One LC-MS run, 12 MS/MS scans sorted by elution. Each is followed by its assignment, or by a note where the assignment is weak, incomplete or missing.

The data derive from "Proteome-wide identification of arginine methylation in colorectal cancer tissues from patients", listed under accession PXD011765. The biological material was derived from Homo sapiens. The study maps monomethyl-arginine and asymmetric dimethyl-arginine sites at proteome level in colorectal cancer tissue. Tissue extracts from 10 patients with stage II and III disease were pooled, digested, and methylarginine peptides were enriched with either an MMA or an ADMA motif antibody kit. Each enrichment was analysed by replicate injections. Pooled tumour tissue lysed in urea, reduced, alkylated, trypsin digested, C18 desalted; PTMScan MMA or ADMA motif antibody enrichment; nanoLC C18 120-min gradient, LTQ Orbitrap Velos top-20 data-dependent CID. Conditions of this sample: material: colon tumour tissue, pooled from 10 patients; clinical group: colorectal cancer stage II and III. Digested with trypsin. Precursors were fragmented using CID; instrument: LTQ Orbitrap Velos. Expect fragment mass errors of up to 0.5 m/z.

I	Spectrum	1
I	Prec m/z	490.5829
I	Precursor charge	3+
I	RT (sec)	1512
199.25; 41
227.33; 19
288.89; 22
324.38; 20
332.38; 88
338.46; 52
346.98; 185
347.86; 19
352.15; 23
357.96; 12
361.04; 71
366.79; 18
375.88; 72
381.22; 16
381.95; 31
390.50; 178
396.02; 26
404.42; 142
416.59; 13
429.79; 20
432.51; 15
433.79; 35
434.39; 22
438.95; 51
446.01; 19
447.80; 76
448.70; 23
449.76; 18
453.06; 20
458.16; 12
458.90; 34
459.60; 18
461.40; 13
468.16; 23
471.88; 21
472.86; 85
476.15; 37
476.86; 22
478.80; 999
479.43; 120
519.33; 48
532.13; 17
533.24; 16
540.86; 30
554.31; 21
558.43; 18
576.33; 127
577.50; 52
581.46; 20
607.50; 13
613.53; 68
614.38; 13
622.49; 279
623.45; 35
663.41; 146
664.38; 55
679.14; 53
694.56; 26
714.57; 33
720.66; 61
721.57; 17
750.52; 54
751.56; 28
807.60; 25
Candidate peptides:
  LIDHQISSGENTR (99%)
Fragment matches: {"y11²⁺": 622.49, "y3": 390.50, "y6": 663.41, "b7²⁺": 404.42, "y5": 576.33, "b4": 479.43, "y6²⁺": 332.38, "y7²⁺": 375.88, "b6": 720.66, "y6 iso1": 664.38, "y7": 750.52, "y12²⁺": 679.14, "y5 iso1": 577.50, "y4": 519.33, "a2": 199.25, "b10²⁺": 540.86, "y7 iso1": 751.56, "b7": 807.60, "b6 iso1": 721.57}

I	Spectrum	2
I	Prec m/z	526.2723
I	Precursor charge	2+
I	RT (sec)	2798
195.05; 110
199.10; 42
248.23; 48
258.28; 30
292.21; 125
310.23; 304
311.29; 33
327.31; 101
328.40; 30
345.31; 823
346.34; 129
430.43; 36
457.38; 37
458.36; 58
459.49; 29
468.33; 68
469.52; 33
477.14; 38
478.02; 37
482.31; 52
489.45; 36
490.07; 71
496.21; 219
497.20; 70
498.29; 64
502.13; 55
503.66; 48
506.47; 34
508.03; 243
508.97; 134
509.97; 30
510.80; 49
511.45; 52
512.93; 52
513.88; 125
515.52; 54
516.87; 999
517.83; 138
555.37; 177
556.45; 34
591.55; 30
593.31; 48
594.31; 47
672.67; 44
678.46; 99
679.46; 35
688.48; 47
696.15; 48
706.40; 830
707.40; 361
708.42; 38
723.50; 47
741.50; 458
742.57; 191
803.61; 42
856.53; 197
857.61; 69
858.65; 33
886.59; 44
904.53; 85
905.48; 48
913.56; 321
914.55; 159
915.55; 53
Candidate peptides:
  HGDDLKHTK at M+1 (95%)
Fragment matches: {"precursor-H2O²⁺": 516.87, "y6": 741.50, "y8": 913.56, "b3": 310.23, "y7": 856.53, "y6 iso1": 742.57, "y8 iso1": 914.55, "b3-H2O": 292.21, "b2": 195.05, "b8": 904.53, "y7 iso1": 857.61, "y2": 248.23, "b8 iso1": 905.48, "y6-H2O": 723.50, "b8-H2O": 886.59}

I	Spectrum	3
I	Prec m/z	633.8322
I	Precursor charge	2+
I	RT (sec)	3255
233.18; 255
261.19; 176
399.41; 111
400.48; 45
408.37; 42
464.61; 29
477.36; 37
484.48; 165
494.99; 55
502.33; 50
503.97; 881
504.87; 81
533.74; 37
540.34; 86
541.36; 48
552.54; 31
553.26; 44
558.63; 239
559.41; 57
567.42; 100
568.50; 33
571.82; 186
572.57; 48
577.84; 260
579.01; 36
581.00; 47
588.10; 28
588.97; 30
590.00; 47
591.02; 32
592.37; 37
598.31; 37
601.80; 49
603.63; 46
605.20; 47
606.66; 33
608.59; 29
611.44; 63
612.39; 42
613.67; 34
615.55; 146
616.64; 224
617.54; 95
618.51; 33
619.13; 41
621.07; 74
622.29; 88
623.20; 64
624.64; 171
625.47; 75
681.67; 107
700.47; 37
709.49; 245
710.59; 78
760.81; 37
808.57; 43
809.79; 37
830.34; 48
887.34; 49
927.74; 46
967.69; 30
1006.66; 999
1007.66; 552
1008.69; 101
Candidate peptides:
  M(ox)IPTVAANIHPS (98%)
Fragment matches: {"y10": 1006.66, "y10²⁺": 503.97, "y10 iso1": 1007.66, "a2": 233.18, "y7": 709.49, "b2": 261.19, "y5": 567.42, "b5-H2O": 540.34, "y7 iso1": 710.59, "b6-H2O": 611.44, "b9": 927.74, "y8": 808.57, "b7": 700.47, "y5 iso1": 568.50}

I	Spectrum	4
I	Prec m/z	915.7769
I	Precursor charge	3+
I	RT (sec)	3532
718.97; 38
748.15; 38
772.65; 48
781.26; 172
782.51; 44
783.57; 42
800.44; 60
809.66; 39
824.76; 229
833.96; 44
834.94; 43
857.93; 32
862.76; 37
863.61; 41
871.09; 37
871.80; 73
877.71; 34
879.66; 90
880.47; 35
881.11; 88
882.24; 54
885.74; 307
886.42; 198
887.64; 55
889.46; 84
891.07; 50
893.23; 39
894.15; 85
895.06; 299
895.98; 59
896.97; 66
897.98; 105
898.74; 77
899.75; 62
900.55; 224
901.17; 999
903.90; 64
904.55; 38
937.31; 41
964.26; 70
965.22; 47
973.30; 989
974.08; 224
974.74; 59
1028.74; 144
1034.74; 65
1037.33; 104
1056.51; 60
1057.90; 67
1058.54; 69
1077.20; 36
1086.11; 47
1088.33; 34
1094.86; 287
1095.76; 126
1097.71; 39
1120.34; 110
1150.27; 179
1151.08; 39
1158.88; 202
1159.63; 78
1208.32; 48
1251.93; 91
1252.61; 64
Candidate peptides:
  ELSVQDQPSLSPTSLQ(deam)N(deam)SSSHTTTAK (65%)
  ELSVQDQPSLSPTSLQN(deam)SSSHTTTAK at M+1 (10%)
Fragment matches for the leading candidate: {"y19²⁺": 973.30, "y21²⁺": 1094.86, "y16²⁺": 824.76, "y22²⁺": 1158.88, "y22-H2O²⁺": 1150.27, "y15²⁺": 781.26, "y20-H2O²⁺": 1028.74, "y20²⁺": 1037.33, "y24²⁺": 1251.93, "b7": 800.44}

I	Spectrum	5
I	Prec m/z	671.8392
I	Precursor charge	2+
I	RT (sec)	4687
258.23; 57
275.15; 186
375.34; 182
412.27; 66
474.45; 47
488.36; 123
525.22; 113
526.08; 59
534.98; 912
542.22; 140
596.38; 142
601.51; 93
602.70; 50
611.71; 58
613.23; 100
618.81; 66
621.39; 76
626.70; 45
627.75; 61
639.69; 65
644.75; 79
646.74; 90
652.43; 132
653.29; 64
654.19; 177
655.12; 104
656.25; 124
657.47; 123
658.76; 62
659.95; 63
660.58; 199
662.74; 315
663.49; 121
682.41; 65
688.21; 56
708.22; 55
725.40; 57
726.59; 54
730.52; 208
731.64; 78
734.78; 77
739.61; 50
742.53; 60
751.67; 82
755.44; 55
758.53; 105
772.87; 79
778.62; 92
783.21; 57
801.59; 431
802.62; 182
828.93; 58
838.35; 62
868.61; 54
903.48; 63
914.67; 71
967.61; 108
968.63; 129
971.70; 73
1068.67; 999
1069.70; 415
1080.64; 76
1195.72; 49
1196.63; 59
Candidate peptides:
  C(cam)NPGLAEIIAER (99%)
Fragment matches: {"y10": 1068.67, "y10²⁺": 534.98, "y7": 801.59, "y10 iso1": 1069.70, "precursor-H2O²⁺": 662.74, "y6": 730.52, "b2": 275.15, "y3": 375.34, "y7 iso1": 802.62, "b6-NH3": 596.38, "b5": 542.22, "b9": 968.63, "y4": 488.36, "b5-NH3": 525.22, "b6": 613.23, "y5": 601.51, "y6 iso1": 731.64, "y9": 971.70, "y8": 914.67, "b4-NH3": 412.27, "b8-NH3": 838.35, "b7": 742.53, "b7-NH3": 725.40, "b2-NH3": 258.23}

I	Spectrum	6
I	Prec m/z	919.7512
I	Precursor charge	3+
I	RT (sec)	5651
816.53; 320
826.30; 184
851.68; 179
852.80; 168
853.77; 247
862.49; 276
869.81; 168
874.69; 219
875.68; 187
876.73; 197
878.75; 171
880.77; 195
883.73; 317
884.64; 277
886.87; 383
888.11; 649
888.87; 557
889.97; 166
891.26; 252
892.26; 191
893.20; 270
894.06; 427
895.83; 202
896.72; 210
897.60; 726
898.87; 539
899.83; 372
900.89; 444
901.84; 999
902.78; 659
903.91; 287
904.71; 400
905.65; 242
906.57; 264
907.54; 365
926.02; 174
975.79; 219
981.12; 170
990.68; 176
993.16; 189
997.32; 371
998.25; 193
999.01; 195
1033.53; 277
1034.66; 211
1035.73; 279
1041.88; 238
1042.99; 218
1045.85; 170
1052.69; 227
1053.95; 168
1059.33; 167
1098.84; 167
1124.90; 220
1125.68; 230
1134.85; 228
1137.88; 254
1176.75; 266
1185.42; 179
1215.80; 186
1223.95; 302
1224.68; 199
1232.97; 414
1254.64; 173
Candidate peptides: none found

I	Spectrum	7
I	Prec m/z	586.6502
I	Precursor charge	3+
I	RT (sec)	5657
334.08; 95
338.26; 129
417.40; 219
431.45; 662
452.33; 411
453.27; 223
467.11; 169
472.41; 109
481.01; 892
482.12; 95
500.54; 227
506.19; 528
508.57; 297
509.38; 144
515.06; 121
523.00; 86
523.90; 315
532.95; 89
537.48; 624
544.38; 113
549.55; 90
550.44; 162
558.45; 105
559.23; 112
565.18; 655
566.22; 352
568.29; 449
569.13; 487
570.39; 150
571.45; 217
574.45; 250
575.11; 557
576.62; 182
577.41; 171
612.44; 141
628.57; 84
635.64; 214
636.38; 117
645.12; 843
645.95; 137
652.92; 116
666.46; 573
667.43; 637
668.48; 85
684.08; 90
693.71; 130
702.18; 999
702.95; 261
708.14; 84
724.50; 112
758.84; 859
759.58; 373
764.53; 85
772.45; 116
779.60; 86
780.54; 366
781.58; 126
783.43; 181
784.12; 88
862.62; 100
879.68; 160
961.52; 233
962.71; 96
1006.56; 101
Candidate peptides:
  QLLNC(cam)LHVITLYN(deam)R (95%)
Fragment matches: {"y11²⁺": 702.18, "b8-H2O²⁺": 481.01, "y12²⁺": 758.84, "b7-H2O²⁺ or y7-H2O²⁺": 431.45, "y9²⁺": 565.18, "y5": 667.43, "y6": 780.54, "y7 or b7": 879.68, "b3-NH3": 338.26, "y6 iso1": 781.58, "b6-H2O": 724.50, "y5 iso1": 668.48}

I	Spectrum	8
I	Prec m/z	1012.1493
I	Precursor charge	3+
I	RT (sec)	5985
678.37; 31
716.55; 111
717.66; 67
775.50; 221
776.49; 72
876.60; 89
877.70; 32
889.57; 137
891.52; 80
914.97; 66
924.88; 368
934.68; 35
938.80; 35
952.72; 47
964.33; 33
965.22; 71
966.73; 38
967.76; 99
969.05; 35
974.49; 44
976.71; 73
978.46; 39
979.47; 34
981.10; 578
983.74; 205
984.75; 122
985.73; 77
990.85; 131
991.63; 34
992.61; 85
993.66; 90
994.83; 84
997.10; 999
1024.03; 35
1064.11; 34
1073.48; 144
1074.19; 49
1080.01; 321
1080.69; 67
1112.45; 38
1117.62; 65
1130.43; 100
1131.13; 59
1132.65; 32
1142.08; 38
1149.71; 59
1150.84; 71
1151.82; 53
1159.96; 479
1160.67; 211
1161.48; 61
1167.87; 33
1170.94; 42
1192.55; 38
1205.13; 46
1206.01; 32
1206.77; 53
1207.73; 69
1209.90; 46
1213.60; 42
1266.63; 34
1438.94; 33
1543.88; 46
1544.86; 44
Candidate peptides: unknown

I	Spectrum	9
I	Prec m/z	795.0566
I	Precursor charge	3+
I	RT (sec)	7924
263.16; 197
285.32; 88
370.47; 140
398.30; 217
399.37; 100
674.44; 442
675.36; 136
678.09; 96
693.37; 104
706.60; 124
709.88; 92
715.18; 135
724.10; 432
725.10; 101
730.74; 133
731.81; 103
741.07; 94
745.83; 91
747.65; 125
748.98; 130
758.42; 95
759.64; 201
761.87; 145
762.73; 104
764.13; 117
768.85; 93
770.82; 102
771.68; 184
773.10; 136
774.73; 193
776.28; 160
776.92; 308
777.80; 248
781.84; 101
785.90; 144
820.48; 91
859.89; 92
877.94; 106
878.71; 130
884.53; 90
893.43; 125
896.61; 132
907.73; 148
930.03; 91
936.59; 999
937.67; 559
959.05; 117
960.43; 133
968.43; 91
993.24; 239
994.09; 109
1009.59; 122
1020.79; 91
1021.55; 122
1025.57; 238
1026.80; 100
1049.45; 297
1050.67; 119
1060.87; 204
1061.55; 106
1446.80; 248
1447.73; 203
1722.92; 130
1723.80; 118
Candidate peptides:
  GGFGGGR(me2)RGGPGGPPGPLMEQM(ox)GGR (15%)
  GGFGGGRR(me2)GGPGGPPGPLMEQM(ox)GGR (15%)
The fragments leave the site open.
Fragment matches for the leading candidate: {"b17²⁺": 724.10, "y16²⁺": 776.92, "b17": 1446.80, "b17 iso1": 1447.73, "b18-H2O²⁺": 771.68, "y24³⁺": 776.28, "y15²⁺": 748.98, "y22²⁺": 1061.55, "y6": 693.37}

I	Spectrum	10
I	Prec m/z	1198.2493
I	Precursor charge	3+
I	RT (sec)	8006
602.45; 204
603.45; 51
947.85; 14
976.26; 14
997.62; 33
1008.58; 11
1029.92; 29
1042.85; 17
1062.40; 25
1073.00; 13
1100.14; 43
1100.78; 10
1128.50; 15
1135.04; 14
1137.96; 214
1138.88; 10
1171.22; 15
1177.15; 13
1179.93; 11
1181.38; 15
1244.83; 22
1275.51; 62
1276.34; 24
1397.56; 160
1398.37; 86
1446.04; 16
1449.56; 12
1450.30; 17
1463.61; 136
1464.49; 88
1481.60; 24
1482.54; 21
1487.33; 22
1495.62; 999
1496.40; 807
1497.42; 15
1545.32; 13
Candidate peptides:
  FNVGEDC(cam)PVFDGLFEFC(cam)QLSTGGSVAGAVKLNR at M+2 (60%)
Fragment matches: {"b19²⁺": 1137.96, "b28²⁺": 1481.60}

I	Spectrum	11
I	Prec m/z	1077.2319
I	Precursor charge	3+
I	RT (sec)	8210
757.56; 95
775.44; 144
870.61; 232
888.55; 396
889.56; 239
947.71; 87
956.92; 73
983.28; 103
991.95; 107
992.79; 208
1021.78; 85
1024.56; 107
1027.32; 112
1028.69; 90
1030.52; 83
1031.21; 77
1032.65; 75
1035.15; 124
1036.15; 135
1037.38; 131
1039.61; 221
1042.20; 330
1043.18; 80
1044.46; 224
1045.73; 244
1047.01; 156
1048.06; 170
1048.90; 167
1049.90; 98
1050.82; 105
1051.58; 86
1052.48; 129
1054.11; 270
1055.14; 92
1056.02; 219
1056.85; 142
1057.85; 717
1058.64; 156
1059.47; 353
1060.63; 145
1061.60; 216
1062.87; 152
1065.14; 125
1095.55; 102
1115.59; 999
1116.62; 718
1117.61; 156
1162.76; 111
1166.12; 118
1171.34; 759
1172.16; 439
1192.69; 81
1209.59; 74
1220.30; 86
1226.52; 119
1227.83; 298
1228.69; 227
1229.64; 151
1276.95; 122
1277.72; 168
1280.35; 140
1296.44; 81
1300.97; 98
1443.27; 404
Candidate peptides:
  DVGFGSLVIPGGSVASN(deam)LATSALPAGNVFNAPTK (15%)
  DVGFGSLVIPGGSVASNLATSALPAGN(deam)VFNAPTK (5%)
  DVGFGSLVIPGGSVASNLATSALPAGNVFN(deam)APTK (5%)
The fragments leave the site open.
Fragment matches for the leading candidate: {"y11": 1115.59, "y11 iso1": 1116.62, "b31²⁺": 1443.27, "b9": 888.55, "b27²⁺": 1227.83, "b9 iso1": 889.56, "b8": 775.44, "b11-H2O": 1024.56, "b21-H2O²⁺": 956.92}

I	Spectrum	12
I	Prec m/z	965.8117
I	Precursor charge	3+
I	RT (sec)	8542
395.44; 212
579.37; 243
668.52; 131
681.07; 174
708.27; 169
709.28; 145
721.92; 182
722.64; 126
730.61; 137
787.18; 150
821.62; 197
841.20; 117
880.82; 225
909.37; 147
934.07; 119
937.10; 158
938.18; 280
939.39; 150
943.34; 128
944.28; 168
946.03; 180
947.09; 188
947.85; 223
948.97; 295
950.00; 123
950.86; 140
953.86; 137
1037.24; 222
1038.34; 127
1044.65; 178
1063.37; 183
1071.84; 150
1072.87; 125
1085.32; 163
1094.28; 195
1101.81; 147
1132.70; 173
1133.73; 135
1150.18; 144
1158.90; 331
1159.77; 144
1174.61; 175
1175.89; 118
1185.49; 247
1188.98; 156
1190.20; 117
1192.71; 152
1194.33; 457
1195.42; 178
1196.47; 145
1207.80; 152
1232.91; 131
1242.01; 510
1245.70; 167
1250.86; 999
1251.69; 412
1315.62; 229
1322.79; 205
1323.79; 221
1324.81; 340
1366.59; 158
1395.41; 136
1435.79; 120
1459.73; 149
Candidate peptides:
  TFFILHDIN(deam)SDGVLDEQELEALFTK (50%)
  TFFILHDINSDGVLDEQELEALFTK at M+1 (20%)
  TFFILHDINSDGVLDEQ(deam)ELEALFTK (5%)
Fragment matches for the leading candidate: {"y22²⁺": 1250.86, "y22-H2O²⁺ or b22-H2O²⁺": 1242.01, "y21²⁺": 1194.33, "b20²⁺": 1158.90, "y5": 579.37, "y3": 395.44, "y11": 1322.79, "y7": 821.62, "y10": 1207.80, "b20-H2O²⁺": 1150.18, "y12": 1435.79}